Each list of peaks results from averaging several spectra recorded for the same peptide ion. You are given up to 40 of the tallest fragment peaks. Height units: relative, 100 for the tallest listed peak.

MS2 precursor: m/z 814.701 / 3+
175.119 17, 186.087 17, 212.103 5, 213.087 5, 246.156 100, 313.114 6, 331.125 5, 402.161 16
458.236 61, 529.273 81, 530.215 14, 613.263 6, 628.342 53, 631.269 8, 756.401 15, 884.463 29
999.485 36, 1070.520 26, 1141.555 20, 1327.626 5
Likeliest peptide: ADSGAQTNN(+0.98)GQANAAADAGQVAPDAR
ID confidence: low
Competing matches: ADSGAQTNNGQAN(+0.98)AAADAGQVAPDAR - very low; ADSGAQTN(+0.98)NGQANAAADAGQVAPDAR - very low
The fragments leave the site open.
Protein: Uncharacterized protein YbgS (ybgS, P0AAV6)
Annotated peaks for the leading candidate: y1 175.119, y2 246.156, y4 458.236, y5 529.273, y6 628.342, y7 756.401, y9 884.463, y10 999.485, y11 1070.520, y12 1141.555, b4 331.125, b5 402.161, b6 530.215, b7 631.269, b4-H2O 313.114, b7-H2O 613.263, int(GQ) 186.087, int(PD) 213.087

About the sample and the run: Sample source (organism): Escherichia coli. Tandem mass spectra were obtained by HCD.